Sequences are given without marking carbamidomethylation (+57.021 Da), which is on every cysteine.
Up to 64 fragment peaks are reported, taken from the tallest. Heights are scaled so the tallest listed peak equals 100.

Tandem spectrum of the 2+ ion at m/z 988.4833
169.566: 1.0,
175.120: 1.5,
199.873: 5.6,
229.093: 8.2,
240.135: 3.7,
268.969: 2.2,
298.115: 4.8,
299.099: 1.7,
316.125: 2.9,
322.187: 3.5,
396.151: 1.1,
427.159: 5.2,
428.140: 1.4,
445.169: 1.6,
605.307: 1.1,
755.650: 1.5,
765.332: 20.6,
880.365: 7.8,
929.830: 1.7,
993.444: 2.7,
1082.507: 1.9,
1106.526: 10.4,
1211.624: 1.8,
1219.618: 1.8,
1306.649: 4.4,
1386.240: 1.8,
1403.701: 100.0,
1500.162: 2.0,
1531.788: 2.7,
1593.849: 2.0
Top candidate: NNSEKPSILIDCGPEFR
Assignment confidence: 99%
Other contenders: none found
Modifications: only the fixed ones | Elemental formula: C84H134N24O29S | Precursor mass error: +2.6 ppm | Measured neutral mass: 1974.952 Da | Order taken from the database: G13-E15
Marked peaks:
169.566: 1.0 (unknown),
175.120: 1.5 (y1),
199.873: 5.6 (unknown),
229.093: 8.2 (b2),
240.135: 3.7 (unknown),
268.969: 2.2 (unknown),
298.115: 4.8 (b3-H2O),
299.099: 1.7 (b3-NH3),
316.125: 2.9 (b3),
322.187: 3.5 (y2),
396.151: 1.1 (unknown),
427.159: 5.2 (b4-H2O),
428.140: 1.4 (b4-NH3),
445.169: 1.6 (b4),
605.307: 1.1 (y5),
755.650: 1.5 (unknown),
765.332: 20.6 (y6),
880.365: 7.8 (y7),
929.830: 1.7 (unknown),
993.444: 2.7 (y8),
1082.507: 1.9 (unknown),
1106.526: 10.4 (y9),
1211.624: 1.8 (b11),
1219.618: 1.8 (y10),
1306.649: 4.4 (y11),
1386.240: 1.8 (unknown),
1403.701: 100.0 (y12),
1500.162: 2.0 (unknown),
1531.788: 2.7 (y13),
1593.849: 2.0 (unknown)

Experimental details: Sample conditions: organism: Treponema phagedenis; material: cell pellet. Proteolysis was carried out with trypsin. Acquisition instrument: Q Exactive.